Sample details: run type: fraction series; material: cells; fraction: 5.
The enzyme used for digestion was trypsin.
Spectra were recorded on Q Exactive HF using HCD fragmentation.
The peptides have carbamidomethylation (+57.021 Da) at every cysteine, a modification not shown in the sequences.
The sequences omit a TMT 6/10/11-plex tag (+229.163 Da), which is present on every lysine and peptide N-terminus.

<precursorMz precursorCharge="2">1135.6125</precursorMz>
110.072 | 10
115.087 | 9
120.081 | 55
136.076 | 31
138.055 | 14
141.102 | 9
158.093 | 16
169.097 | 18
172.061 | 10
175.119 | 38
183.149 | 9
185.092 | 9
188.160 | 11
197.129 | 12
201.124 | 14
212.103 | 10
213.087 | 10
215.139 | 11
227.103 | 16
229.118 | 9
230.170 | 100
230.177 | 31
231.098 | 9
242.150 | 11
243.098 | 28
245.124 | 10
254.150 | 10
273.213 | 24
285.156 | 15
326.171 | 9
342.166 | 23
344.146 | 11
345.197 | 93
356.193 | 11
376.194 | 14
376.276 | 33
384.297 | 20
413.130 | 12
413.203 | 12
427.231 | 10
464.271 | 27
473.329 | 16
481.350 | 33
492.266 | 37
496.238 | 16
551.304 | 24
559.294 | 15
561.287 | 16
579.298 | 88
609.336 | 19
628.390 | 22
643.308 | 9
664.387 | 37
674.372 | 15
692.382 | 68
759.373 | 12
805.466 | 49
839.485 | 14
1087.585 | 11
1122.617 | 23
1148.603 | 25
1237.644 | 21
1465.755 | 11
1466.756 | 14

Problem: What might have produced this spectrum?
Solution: DFSLILDDVAITELSFSR
Reliability: very high

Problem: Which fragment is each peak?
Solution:
immonium F 120.081
y1-NH3 158.093
y1 175.119
internal IT-H2O 197.129
internal SL 201.124
internal TE-H2O 213.087
internal IT 215.139
internal LD 229.118
tag ion 230.170
internal TE 231.098
y2-NH3 245.124
internal LDD 344.146
b1 345.197
a2 464.271
b2 492.266
a3 551.304
b3-H2O 561.287
b3 579.298
y5 609.336
a4 664.387
b4-H2O 674.372
b4 692.382
b5 805.466
y10 1122.617
b8 1148.603
y11 1237.644
y13 1465.755
y13 iso1 1466.756

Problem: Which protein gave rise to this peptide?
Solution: Prohibitin-2 (PHB2, Q99623), residues 174 to 191.